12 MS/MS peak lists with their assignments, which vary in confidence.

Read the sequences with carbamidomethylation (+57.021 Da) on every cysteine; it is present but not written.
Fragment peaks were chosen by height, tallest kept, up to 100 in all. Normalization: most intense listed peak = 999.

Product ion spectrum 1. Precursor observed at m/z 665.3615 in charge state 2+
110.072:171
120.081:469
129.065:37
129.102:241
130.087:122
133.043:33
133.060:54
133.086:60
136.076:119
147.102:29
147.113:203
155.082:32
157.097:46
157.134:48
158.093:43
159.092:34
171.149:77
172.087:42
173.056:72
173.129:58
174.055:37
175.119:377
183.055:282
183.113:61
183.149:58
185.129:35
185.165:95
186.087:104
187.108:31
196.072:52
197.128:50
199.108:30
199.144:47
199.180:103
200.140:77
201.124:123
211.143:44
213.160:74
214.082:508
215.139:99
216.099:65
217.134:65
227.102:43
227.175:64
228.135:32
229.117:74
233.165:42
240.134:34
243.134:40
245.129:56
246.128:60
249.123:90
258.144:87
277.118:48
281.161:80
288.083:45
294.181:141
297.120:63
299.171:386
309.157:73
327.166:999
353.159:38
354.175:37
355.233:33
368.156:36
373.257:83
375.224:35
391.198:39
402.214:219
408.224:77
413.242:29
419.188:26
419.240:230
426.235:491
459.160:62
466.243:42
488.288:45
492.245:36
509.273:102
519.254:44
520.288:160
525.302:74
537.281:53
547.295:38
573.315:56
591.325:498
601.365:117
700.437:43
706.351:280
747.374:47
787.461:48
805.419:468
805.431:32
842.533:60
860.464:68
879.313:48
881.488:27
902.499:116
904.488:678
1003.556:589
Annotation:
y1+ +R 175.119
y3+ +PF 419.240
y4+ +T 520.288
y5+ +A 591.325
y6+ +D 706.351
y7+ +V 805.419
y8+ +V 904.488
y9+ +V 1003.556
b2+ +[Formyl]-NA 214.082
b3+ +I 327.166
b4+ +V 426.235
b5+ +V 525.302
y1-NH3+ 158.093
y3-NH3+ 402.214
y5-H2O+ 573.315
b2-H2O+ 196.072
b3-H2O+ 309.157
b4-H2O+ 408.224
a2+ 186.087
a3+ 299.171
internal AI-CO 157.134
internal VV-CO 171.149
internal AI 185.129
internal IV-CO 185.165
internal TP 199.108
internal VV 199.144
internal IV 213.160
internal PF-CO 217.134
internal PF 245.129
internal VVVD 413.242
imm. F 120.081
Candidate sequences:
1. [Formyl]-NAIVVVDATPFR (prob. 0.85)
2. something unlisted (prob. 0.15)
Mods: formylation on the N-terminus

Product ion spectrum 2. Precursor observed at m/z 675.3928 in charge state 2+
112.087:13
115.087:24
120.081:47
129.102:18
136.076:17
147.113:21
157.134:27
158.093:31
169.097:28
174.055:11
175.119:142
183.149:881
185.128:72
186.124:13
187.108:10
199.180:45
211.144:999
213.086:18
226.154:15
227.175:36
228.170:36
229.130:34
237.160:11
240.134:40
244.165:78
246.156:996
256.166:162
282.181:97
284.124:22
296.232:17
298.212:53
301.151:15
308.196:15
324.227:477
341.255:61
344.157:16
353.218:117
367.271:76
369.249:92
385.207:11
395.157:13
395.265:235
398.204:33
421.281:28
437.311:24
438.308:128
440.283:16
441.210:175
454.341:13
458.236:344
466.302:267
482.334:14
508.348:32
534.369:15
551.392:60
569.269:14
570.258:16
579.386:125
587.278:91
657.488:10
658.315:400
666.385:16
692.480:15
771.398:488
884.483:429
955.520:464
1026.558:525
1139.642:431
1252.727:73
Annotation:
y1+ +R 175.119
y2+ +A 246.156
y4+ +PD 458.236
y5+ +E 587.278
y6+ +A 658.315
y7+ +I 771.398
y8+ +L 884.483
y9+ +A 955.520
y10+ +A 1026.558
y11+ +L 1139.642
y12+ +L 1252.727
b2+ +PL 211.144
b3+ +L 324.227
b4+ +A 395.265
b5+ +A 466.302
b6+ +L 579.386
y1-NH3+ 158.093
y2-NH3+ 229.130
y3-NH3+ 344.157
y4-NH3+ 441.210
y5-H2O+ 569.269
y5-NH3+ 570.258
a2+ 183.149
a3+ 296.232
a4+ 367.271
a5+ 438.308
a6+ 551.392
parent-H2O++ 666.385
internal LA-CO 157.134
internal LA 185.128
internal LL-CO 199.180
internal PD 213.086
internal LL 227.175
internal LAA 256.166
internal PDA 284.124
internal LLA 298.212
internal LLAA 369.249
imm. R-NH3 112.087
Candidate sequences:
1. PLLAALIAEPDAR (prob. 0.99)
Mods: none; Cleavage: one end was not made by the enzyme

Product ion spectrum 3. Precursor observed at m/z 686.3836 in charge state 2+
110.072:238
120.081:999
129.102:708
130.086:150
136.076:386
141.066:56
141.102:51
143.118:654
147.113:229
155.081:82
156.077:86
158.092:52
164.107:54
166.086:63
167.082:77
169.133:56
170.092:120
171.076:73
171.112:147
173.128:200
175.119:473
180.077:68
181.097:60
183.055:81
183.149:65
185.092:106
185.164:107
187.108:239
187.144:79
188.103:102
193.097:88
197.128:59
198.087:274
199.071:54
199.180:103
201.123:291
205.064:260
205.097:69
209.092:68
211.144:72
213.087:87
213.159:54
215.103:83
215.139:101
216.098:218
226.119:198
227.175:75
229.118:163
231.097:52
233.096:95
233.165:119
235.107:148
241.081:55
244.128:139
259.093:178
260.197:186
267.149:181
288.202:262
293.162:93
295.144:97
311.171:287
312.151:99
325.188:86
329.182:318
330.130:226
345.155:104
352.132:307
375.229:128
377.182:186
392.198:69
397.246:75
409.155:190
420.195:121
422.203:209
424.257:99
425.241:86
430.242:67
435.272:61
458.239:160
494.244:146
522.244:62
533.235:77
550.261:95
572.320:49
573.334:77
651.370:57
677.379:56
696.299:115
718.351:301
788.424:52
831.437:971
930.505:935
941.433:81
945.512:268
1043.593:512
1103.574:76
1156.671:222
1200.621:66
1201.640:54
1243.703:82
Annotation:
y1+ +R 175.119
y2+ +L 288.202
y3+ +F 435.272
y6+ +DGE[Dehydrated] 718.351
y7+ +L 831.437
y8+ +V 930.505
y9+ +L 1043.593
y10+ +L 1156.671
y11+ +S 1243.703
b2+ +QS 216.098
b3+ +L 329.182
y1-NH3+ 158.092
b2-H2O+ 198.087
b2-NH3+ 199.071
b3-H2O+ 311.171
b4-H2O+ 424.257
b4-NH3+ 425.241
a2+ 188.103
parent-H2O++ 677.379
imm. F 120.081
Candidate sequences:
1. QSLLVLDGE[Dehydrated]FLR (prob. 0.80)
2. something unlisted (prob. 0.20)

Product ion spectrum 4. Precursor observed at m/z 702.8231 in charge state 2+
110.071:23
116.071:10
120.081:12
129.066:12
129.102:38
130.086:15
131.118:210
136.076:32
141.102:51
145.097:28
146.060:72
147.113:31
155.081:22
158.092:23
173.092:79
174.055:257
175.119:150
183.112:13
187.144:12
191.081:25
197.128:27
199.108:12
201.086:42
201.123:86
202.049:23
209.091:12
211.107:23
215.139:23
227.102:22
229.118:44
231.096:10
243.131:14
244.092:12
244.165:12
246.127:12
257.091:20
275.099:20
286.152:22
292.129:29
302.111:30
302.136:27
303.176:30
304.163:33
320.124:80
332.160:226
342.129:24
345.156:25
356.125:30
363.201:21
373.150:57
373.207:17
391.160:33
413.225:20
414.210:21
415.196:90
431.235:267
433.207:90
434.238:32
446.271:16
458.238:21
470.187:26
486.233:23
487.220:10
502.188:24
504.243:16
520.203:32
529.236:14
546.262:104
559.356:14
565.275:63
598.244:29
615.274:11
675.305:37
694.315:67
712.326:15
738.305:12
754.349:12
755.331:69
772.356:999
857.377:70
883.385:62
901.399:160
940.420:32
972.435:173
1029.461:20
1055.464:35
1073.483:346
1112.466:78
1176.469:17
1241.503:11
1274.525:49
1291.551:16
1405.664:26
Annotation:
y1+ +R 175.119
y2+ +Q 303.176
y3+ +Q 431.235
y4+ +D 546.262
y5+ +E 675.305
y6+ +P 772.356
y7+ +E 901.399
y8+ +A 972.435
y9+ +T 1073.483
y10+ +W[Dioxidation] 1291.551
b2+ +IW[Dioxidation] 332.160
b3+ +T 433.207
b4+ +A 504.243
y1-NH3+ 158.092
y2-NH3+ 286.152
y3-H2O+ 413.225
y3-NH3+ 414.210
y4-NH3+ 529.236
y6-H2O+ 754.349
y6-NH3+ 755.331
y7-H2O+ 883.385
y9-H2O+ 1055.464
y10-NH3+ 1274.525
b3-H2O+ 415.196
b4-H2O+ 486.233
b5-H2O+ 615.274
b6-H2O+ 712.326
a2+ 304.163
internal TA-CO 145.097
internal TA-H2O 155.081
internal TA 173.092
internal EP-CO 199.108
internal AE 201.086
internal EP-H2O 209.091
internal EP 227.102
internal DQ 244.092
internal W[Dioxidation]T-CO 292.129
internal W[Dioxidation]T-H2O 302.111
internal TAE 302.136
internal W[Dioxidation]T 320.124
internal PED 342.129
internal W[Dioxidation]TA-H2O 373.150
internal W[Dioxidation]TA 391.160
internal PEDQ 470.187
internal W[Dioxidation]TAE 520.203
internal PEDQQ 598.244
Candidate sequences:
1. IW[Dioxidation]TAEPEDQQR (prob. 0.90)
Mods: dioxidation on W2

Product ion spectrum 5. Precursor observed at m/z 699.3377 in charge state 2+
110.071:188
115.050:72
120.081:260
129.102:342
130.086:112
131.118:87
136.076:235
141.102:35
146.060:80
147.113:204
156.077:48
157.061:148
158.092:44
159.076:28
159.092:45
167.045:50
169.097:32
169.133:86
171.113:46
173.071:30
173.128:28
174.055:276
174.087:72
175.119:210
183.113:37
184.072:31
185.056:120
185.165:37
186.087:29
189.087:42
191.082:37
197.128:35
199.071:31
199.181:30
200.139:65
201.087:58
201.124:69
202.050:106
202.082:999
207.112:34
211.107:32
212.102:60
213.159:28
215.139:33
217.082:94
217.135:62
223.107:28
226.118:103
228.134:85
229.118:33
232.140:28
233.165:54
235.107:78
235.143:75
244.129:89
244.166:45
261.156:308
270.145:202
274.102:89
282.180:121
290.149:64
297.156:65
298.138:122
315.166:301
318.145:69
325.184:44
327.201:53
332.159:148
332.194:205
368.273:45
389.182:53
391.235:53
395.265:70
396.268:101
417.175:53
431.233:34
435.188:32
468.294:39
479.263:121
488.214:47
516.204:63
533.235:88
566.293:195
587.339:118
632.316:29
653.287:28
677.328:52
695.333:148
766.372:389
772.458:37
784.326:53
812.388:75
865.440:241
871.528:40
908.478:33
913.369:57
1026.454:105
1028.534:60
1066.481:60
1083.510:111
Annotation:
y1+ +K 147.113
y2+ +N 261.156
y3+ +A 332.194
y4+ +F 479.263
y5+ +S 566.293
y6+ +E 695.333
y7+ +A 766.372
y8+ +V 865.440
y9+ +W[Dioxidation] 1083.510
b2+ +SN 202.082
b3+ +L 315.166
b4+ +W[Dioxidation] 533.235
b9+ 1066.481
y1-H2O+ 129.102
y1-NH3+ 130.086
y2-NH3+ 244.129
y6-H2O+ 677.328
b2-H2O+ 184.072
b2-NH3+ 185.056
b3-H2O+ 297.156
b3-NH3+ 298.138
b4-NH3+ 516.204
a2+ 174.087
internal AN-CO 158.092
internal VA 171.113
internal AN 186.087
internal ES-CO 189.087
internal ES-H2O 199.071
internal NL-CO 200.139
internal AE 201.087
internal SF-CO 207.112
internal ES 217.082
internal NL 228.134
internal SF 235.107
internal W[Dioxidation]V-CO 290.149
internal W[Dioxidation]V 318.145
internal LW[Dioxidation] 332.159
internal W[Dioxidation]VA 389.182
internal AESF 435.188
imm. F 120.081
imm. W 159.092
Candidate sequences:
1. SNLW[Dioxidation]VAESFANK (prob. 0.90)
Mods: dioxidation on W4

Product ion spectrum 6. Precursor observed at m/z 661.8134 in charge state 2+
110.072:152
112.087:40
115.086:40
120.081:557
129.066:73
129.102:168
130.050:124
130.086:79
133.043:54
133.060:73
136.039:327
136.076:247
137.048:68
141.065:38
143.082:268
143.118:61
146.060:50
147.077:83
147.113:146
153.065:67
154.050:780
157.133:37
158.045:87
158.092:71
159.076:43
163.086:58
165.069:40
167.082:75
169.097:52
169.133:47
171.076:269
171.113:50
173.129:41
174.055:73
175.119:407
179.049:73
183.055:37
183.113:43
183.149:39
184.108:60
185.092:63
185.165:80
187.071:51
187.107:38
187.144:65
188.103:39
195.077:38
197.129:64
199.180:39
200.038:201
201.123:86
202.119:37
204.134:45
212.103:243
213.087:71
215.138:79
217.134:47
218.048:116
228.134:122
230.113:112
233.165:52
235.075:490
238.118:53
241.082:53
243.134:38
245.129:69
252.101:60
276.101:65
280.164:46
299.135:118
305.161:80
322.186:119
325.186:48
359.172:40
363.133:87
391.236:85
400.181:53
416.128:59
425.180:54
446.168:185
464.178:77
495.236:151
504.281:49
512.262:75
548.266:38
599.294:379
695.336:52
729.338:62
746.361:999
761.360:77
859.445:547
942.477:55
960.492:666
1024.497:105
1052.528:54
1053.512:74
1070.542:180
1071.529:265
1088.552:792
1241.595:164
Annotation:
y1+ +R 175.119
y2+ +F 322.186
y3+ +W[Trp->Kynurenin] 512.262
y4+ +S 599.294
y5+ +F 746.361
y6+ +I 859.445
y7+ +T 960.492
y8+ +Q 1088.552
b2+ +SM[Oxidation] 235.075
b3+ +Q 363.133
b4+ +T 464.178
y1-NH3+ 158.092
y2-NH3+ 305.161
y3-NH3+ 495.236
y5-NH3+ 729.338
y7-H2O+ 942.477
y8-H2O+ 1070.542
y8-NH3+ 1071.529
b2-CH4SO+ 171.076
b3-CH4SO+ 299.135
b4-CH4SO+ 400.181
b4-H2O+ 446.168
internal TI-CO 187.144
internal TI-H2O 197.129
internal QT-CO 202.119
internal QT-H2O 212.103
internal TI 215.138
internal QT 230.113
internal M[Oxidation]Q 276.101
internal FSW[Trp->Kynurenin] 425.180
imm. R-NH3 112.087
imm. F 120.081
Candidate sequences:
1. SM[Oxidation]QTIFSW[Trp->Kynurenin]FR (prob. 0.90)
Mods: oxidation on M2 and oxidation to kynurenine on W8

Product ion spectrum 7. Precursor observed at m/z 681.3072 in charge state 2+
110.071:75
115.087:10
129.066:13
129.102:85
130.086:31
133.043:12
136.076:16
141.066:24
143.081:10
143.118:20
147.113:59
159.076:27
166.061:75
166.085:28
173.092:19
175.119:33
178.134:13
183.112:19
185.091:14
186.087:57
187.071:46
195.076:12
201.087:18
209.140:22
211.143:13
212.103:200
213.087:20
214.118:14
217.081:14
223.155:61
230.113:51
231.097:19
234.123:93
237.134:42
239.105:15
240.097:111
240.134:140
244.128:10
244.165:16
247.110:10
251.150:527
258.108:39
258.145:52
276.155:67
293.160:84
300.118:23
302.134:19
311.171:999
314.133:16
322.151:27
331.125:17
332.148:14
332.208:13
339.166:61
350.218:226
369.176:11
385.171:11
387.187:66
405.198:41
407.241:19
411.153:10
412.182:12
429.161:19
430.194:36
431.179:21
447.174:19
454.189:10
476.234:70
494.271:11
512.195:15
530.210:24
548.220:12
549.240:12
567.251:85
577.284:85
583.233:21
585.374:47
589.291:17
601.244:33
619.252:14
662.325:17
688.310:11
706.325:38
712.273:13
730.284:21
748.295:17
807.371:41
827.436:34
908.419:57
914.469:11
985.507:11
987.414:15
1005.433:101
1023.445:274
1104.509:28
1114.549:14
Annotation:
y1+ +K 147.113
y2+ +E 276.155
y3+ +E 405.198
y4+ +A 476.234
y5+ +T 577.284
y6+ +E 706.325
y7+ +T 807.371
y8+ +T 908.419
y9+ +D[Dehydrated] 1005.433
y10+ +V 1104.509
b2+ +AD 187.071
b3+ +A 258.108
b5+ +VD[Dehydrated] 454.189
y1-H2O+ 129.102
y1-NH3+ 130.086
y2-H2O+ 258.145
y3-H2O+ 387.187
y6-H2O+ 688.310
b3-H2O+ 240.097
b4-H2O+ 339.166
a2+ 159.076
a3+ 230.113
internal D[Dehydrated]TT 300.118
internal ETA 302.134
internal AVD[Dehydrated]T 369.176
internal D[Dehydrated]TTE 429.161
internal ETAE 431.179
Candidate sequences:
1. ADAVD[Dehydrated]TTETAEEK (prob. 0.20)
2. AD[Dehydrated]AVDTTETAEEK (prob. 0.10)
3. something unlisted (prob. 0.70)
The peaks do not settle the modification site.

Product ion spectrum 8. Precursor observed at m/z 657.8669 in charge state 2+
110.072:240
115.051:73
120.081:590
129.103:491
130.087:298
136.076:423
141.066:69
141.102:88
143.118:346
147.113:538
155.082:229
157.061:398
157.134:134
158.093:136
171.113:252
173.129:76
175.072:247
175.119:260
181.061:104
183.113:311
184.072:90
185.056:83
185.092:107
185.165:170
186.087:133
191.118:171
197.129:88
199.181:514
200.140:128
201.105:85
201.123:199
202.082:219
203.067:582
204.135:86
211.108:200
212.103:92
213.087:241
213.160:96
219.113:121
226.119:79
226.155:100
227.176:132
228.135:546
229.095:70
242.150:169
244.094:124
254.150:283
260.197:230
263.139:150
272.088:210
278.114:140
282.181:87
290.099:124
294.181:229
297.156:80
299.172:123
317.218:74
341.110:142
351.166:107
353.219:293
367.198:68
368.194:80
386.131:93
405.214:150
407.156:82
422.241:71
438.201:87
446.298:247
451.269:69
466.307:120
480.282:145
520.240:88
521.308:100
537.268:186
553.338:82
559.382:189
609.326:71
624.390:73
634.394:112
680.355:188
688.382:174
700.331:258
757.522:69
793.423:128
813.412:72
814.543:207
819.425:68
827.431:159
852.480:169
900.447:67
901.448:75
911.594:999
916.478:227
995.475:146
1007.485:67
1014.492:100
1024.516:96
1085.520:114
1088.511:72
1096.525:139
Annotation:
y1+ +K 147.113
y2+ +L 260.197
y4+ +SV 446.298
y5+ +I 559.382
y7+ +VV 757.522
y8+ +G 814.543
y9+ +P 911.594
b2+ +SD 203.067
b3+ +S 290.099
y1-H2O+ 129.103
y1-NH3+ 130.087
b2-H2O+ 185.056
b3-H2O+ 272.088
b4-H2O+ 386.131
a2+ 175.072
internal PGV 254.150
internal PGVV 353.219
internal NPGV 368.194
internal PGVVI 466.307
internal PGVVIS 553.338
Candidate sequences:
1. SDSNPGVVISVLK (prob. 0.99)
Mods: none; Cleavage: one end was not made by the enzyme

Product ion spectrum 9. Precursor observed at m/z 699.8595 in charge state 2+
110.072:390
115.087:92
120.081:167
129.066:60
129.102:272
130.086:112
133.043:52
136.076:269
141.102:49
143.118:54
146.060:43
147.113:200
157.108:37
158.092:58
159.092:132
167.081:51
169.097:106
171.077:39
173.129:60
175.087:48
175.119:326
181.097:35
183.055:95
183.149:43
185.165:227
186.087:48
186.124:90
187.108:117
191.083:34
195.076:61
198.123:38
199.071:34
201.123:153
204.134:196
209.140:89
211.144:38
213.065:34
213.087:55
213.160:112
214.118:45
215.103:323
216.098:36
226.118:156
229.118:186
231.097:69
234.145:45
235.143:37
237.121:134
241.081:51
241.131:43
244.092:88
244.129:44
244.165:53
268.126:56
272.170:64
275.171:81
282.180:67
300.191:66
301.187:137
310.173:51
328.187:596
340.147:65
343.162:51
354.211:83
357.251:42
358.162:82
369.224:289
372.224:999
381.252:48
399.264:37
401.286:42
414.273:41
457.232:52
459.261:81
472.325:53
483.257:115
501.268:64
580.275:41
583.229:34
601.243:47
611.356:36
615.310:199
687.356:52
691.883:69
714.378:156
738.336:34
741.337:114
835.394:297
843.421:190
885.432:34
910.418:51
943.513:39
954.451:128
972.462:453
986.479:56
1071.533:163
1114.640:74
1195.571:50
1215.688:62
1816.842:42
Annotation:
y1+ +K 147.113
y2+ +G 204.134
y3+ +A 275.171
y4+ +P 372.224
y5+ +E 501.268
y6+ +N 615.310
y7+ +V 714.378
y8+ +E 843.421
y9+ +E 972.462
y10+ +V 1071.533
b2+ +VD 215.103
b3+ +L 328.187
y1-H2O+ 129.102
y1-NH3+ 130.086
y2-H2O+ 186.124
y4-H2O+ 354.211
y5-H2O+ 483.257
y9-H2O+ 954.451
b3-H2O+ 310.173
a2+ 187.108
a3+ 300.191
internal PAG 226.118
internal VEE-H2O 340.147
internal EVN 343.162
internal VEE 358.162
internal DLVE 457.232
Candidate sequences:
1. VDLVEEVNEPAGK (prob. 0.99)
Mods: none; Cleavage: one end was not made by the enzyme

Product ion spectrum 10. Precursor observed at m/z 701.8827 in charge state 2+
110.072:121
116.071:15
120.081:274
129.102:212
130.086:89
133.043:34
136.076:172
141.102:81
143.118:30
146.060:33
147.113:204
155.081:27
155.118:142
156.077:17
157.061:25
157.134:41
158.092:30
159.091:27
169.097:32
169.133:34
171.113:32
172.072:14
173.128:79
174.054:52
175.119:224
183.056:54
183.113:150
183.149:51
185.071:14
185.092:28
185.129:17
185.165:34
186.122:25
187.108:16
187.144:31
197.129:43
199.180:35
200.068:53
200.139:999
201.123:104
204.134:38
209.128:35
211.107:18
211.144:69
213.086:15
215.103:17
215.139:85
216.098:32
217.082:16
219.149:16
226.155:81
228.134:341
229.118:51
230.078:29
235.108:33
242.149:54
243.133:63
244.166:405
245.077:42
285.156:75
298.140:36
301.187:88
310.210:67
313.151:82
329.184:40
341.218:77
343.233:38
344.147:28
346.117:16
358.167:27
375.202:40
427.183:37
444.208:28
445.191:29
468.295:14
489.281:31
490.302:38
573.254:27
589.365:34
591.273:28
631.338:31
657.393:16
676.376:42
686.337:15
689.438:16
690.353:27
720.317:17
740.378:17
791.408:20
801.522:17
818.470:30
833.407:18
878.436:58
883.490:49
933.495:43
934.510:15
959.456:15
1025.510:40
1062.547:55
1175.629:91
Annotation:
y1+ +K 147.113
y2+ +P 244.166
y3+ +V 343.233
y4+ +F 490.302
y7+ +SLQ 818.470
y8+ +N[Deamidated] 933.495
y9+ +E 1062.547
y10+ +L 1175.629
b2+ +NI 228.134
b3+ +L 341.218
y1-H2O+ 129.102
y1-NH3+ 130.086
y2-H2O+ 226.155
b2-NH3+ 211.107
a2+ 200.139
internal VP-CO 169.133
internal SL-CO 173.128
internal SL-H2O 183.113
internal VP 197.129
internal SL 201.123
internal LE-CO 215.139
internal EN[Deamidated]-CO 217.082
internal LQ 242.149
internal LE 243.133
internal EN[Deamidated] 245.077
internal SLQ 329.184
internal QFV 375.202
internal N[Deamidated]SLQ 444.208
internal LEN[Deamidated]S 445.191
imm. F 120.081
Candidate sequences:
1. NILEN[Deamidated]SLQFVPK (prob. 0.98)
Mods: deamidation on N5

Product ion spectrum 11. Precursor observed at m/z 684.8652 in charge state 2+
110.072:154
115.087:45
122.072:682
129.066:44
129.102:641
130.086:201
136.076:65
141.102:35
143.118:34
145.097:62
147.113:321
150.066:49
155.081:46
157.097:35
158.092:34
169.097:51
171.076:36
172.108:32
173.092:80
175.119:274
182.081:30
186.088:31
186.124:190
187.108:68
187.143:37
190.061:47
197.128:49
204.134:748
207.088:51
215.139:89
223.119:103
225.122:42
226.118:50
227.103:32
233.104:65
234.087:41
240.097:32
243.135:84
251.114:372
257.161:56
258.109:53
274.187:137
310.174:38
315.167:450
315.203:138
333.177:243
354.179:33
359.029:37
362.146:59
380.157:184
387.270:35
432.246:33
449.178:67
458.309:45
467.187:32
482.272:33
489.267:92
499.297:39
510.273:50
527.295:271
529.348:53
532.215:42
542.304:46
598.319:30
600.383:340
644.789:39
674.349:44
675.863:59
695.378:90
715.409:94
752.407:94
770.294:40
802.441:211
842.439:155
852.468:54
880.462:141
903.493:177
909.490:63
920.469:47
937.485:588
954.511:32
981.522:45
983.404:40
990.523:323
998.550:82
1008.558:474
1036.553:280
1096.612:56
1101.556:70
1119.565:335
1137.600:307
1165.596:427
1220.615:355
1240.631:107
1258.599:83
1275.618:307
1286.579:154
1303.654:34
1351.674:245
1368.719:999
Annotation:
y1+ +K 147.113
y2+ +G 204.134
y3+ +E 333.177
y4+ +V 432.246
y5+ +G 489.267
y7+ +GQ 674.349
y9+ +PA 842.439
b2+ +[Formyl]-TI 243.135
b4+ +QR 527.295
b6+ +PA 695.378
b7+ +G 752.407
b8+ +Q 880.462
b9+ +G 937.485
b10+ +V 1036.553
b11+ +E 1165.596
y1-H2O+ 129.102
y1-NH3+ 130.086
y2-H2O+ 186.124
y2-NH3+ 187.108
y3-H2O+ 315.167
b2-H2O+ 225.122
a2+ 215.139
a4+ 499.297
a8+ 852.468
a9+ 909.490
a10+ 1008.558
a11+ 1137.600
parent-H2O++ 675.863
parent+ 1368.719
internal PAG 226.118
internal PAGQ 354.179
Candidate sequences:
1. [Formyl]-TIQRPAGQGVEGK (prob. 0.85)
2. something unlisted (prob. 0.15)
Mods: formylation on the N-terminus

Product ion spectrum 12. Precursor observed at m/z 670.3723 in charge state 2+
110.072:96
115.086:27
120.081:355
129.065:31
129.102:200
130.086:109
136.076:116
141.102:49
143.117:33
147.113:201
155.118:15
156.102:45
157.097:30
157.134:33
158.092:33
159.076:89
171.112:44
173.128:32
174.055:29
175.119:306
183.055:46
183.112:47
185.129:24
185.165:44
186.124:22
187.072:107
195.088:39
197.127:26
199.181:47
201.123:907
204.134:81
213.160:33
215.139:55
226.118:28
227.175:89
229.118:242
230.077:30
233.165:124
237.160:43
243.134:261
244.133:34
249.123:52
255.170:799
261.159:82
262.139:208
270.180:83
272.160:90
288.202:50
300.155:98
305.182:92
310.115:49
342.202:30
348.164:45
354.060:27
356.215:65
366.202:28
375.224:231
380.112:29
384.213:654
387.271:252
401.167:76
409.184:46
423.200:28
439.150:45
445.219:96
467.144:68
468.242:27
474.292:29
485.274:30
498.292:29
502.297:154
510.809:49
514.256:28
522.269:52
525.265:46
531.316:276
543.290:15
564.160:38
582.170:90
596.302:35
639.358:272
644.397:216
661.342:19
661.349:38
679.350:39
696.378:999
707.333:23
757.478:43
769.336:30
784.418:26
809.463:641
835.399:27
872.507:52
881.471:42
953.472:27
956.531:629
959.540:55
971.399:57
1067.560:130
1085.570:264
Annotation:
y1+ +R 175.119
y2+ +L 288.202
y3+ +V 387.271
y4+ +D 502.297
y5+ +H 639.358
y6+ +G 696.378
y7+ +L 809.463
y8+ +F 956.531
y9+ +E 1085.570
y9++ 543.290
b2+ +[Formyl]-IL 255.170
b3+ +E 384.213
b8+ 953.472
y1-NH3+ 158.092
y4-NH3+ 485.274
y6-NH3+ 679.350
y9-H2O+ 1067.560
b2-H2O+ 237.160
b3-H2O+ 366.202
a2+ 227.175
a3+ 356.215
internal LG-CO 143.117
internal LG 171.112
internal VL-CO 185.165
internal GH 195.088
internal VL 213.160
internal LE-CO 215.139
internal FL-CO 233.165
internal LE 243.134
internal FL 261.159
internal GHD 310.115
internal GHDV 409.184
internal LGHD 423.200
imm. H 110.072
imm. F 120.081
Candidate sequences:
1. [Formyl]-ILEFLGHDVLR (prob. 0.75)
2. something unlisted (prob. 0.25)

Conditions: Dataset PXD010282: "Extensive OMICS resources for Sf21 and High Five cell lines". Species listed for the study: Spodoptera frugiperda and Trichoplusia ni. Digested with trypsin. Fragments with a clear isotope pattern were recalculated as singly charged ions.